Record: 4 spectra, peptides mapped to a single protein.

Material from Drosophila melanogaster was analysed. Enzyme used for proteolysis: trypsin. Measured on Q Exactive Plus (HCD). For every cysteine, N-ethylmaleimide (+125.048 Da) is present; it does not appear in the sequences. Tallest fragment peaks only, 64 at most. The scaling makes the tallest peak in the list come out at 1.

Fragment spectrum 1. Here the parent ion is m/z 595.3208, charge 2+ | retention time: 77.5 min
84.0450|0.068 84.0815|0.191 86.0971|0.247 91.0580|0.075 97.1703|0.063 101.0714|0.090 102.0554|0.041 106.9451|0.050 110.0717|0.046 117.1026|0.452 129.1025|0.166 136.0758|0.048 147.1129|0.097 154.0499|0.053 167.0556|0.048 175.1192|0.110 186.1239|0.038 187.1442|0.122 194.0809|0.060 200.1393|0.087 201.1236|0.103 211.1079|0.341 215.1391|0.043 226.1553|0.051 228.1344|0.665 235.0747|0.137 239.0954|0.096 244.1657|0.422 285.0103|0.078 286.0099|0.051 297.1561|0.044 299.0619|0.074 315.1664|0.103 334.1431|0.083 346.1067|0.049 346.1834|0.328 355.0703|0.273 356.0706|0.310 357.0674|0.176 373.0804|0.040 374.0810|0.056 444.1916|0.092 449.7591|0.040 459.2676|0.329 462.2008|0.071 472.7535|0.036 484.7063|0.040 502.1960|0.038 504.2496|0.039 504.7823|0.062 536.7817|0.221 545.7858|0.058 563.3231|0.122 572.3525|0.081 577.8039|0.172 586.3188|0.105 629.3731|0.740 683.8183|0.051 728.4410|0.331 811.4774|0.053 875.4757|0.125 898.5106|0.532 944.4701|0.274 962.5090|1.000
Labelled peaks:
175.1192	y1
346.1834	y3
459.2676	y4
572.3525	y5
629.3731	y6
728.4410	y7
875.4757	y8
962.5090	y9
545.7858	y10++
228.1344	b2
315.1664	b3
462.2008	b4
811.4774	y8-CH4SO
898.5106	y9-CH4SO
472.7535	y9-H2O++
536.7817	y10-H2O++
211.1079	b2-NH3
297.1561	b3-H2O
444.1916	b4-H2O
200.1393	a2
563.3231	precursor-CH4SO++
586.3188	precursor-H2O++
235.0747	int SM[Oxidation]
334.1431	int SM[Oxidation]V
84.0450	imm. Q-NH3
86.0971	imm. L/I
101.0714	imm. Q
Top hit: VQSM[Oxidation]VGIIGNR [0.99]

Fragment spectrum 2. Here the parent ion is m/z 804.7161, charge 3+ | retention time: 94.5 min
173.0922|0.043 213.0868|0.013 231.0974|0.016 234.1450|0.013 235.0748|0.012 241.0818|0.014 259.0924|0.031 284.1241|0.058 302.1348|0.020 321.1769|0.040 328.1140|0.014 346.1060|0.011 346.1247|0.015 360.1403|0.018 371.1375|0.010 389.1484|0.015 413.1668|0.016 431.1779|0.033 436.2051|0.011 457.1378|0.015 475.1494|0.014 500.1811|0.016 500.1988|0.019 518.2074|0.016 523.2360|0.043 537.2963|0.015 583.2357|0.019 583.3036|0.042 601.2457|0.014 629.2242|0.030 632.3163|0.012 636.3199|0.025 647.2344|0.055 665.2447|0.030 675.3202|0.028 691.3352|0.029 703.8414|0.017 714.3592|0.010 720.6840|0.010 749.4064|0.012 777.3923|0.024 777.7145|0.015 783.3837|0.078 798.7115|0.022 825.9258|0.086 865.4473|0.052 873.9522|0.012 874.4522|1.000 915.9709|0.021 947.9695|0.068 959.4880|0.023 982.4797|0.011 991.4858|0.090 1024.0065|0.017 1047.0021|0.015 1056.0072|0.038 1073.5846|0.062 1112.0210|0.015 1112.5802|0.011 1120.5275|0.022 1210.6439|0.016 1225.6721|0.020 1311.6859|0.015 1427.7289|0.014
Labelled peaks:
234.1450	y2
321.1769	y3
436.2051	y4
523.2360	y5
636.3199	y6
749.4064	y7
1073.5846	y10
537.2963	y10++
1210.6439	y11
1311.6859	y12
777.3923	y14++
825.9258	y15++
874.4522	y16++
947.9695	y17++
991.4858	y18++
1056.0072	y19++
1120.5275	y20++
173.0922	b2
302.1348	b3
431.1779	b4
518.2074	b5
665.2447	b6
865.4473	y16-H2O++
915.9709	y17-CH4SO++
959.4880	y18-CH4SO++
982.4797	y18-H2O++
1024.0065	y19-CH4SO++
1047.0021	y19-H2O++
1112.0210	y20-NH3++
284.1241	b3-H2O
413.1668	b4-H2O
500.1988	b5-H2O
601.2457	b6-CH4SO
647.2344	b6-H2O
783.3837	precursor-CH4SO+++
798.7115	precursor-H2O+++
213.0868	int TE-H2O
231.0974	int TE
235.0748	int SM[Oxidation]
241.0818	int EE-H2O
259.0924	int EE
328.1140	int EES-H2O
346.1247	int EES
360.1403	int TEE
675.3202	int PPNQTH
Top hit: ATEESM[Oxidation]PPNQTHPNLLISDSSK [0.99]

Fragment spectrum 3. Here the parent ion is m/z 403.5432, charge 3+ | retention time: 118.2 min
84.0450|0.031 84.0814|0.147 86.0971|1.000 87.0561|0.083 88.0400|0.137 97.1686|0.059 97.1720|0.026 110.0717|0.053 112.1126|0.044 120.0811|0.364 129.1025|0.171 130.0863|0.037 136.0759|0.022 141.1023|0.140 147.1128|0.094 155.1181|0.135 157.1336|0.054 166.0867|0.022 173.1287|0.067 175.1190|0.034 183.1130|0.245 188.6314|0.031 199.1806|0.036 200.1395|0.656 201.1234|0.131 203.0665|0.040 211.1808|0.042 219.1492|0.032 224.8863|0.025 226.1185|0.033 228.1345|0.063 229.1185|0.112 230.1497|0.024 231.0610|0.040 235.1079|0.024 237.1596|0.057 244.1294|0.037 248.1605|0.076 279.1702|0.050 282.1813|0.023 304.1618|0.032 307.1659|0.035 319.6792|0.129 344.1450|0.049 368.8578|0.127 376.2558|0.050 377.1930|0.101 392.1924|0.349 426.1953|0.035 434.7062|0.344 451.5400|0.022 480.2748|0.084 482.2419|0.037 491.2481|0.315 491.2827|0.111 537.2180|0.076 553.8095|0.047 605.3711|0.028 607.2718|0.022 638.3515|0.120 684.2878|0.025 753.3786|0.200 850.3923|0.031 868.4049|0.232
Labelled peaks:
147.1128	y1
248.1605	y2
376.2558	y3
188.6314	y3++
491.2827	y4
638.3515	y5
319.6792	y5++
753.3786	y6
377.1930	y6++
868.4049	y7
434.7062	y7++
491.2481	y8++
228.1345	b2
129.1025	y1-H2O
130.0863	y1-NH3
230.1497	y2-H2O
850.3923	y7-H2O
426.1953	y7-NH3++
482.2419	y8-H2O++
87.0561	a1
200.1395	a2
201.1234	int LD-CO
203.0665	int DD-CO
229.1185	int LD
231.0610	int DD
244.1294	int DK
344.1450	int LDD
84.0814	imm. K-NH3
86.0971	imm. L/I
88.0400	imm. D
120.0811	imm. F
Top hit: NILDDFDKTK [0.99]

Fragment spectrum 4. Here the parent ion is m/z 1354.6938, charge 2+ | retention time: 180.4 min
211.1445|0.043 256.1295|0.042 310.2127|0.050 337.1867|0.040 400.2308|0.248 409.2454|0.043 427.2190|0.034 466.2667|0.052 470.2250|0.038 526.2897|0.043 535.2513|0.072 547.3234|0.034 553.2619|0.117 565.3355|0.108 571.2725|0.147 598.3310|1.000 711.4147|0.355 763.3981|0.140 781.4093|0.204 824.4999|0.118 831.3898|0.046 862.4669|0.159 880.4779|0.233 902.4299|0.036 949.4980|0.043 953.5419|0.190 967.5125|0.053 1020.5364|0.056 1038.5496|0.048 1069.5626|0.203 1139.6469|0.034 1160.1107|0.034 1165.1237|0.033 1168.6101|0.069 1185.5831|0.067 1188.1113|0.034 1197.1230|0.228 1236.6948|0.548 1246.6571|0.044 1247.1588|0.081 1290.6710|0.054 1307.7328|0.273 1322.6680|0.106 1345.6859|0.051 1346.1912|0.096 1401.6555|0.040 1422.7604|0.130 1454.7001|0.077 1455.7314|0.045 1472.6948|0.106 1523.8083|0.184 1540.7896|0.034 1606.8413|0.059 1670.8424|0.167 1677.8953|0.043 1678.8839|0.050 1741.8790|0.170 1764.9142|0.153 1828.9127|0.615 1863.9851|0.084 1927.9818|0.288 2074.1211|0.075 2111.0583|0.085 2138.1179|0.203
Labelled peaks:
400.2308	y3
598.3310	y5
711.4147	y6
824.4999	y7
953.5419	y8
1139.6469	y10
1236.6948	y11
1307.7328	y12
1422.7604	y13
1523.8083	y14
1670.8424	y15
1741.8790	y16
1828.9127	y17
1927.9818	y18
2138.1179	y20
1069.5626	y20++
1168.6101	y22++
1197.1230	y23++
1246.6571	y24++
470.2250	b5
571.2725	b6
781.4093	b8
880.4779	b9
967.5125	b10
1038.5496	b11
1185.5831	b12
1401.6555	b14
1472.6948	b15
2111.0583	b21
1606.8413	y15-CH4SO
1764.9142	y17-CH4SO
1863.9851	y18-CH4SO
2074.1211	y20-CH4SO
1165.1237	y23-CH4SO++
1188.1113	y23-H2O++
553.2619	b6-H2O
763.3981	b8-H2O
862.4669	b9-H2O
949.4980	b10-H2O
1020.5364	b11-H2O
1345.6859	precursor-H2O++
1346.1912	precursor-NH3++
211.1445	int PI
256.1295	int GPT
310.2127	int PIV
409.2454	int PTPI
526.2897	int PSVEI
1247.1588	y24++ M+1
Top hit: TDVGPTPIVSAM[Oxidation]TDAPSVEILPTPQR [0.99]

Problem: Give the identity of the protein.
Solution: Eukaryotic translation initiation factor 4G1, isoform B (eIF4G1, A8DZ29).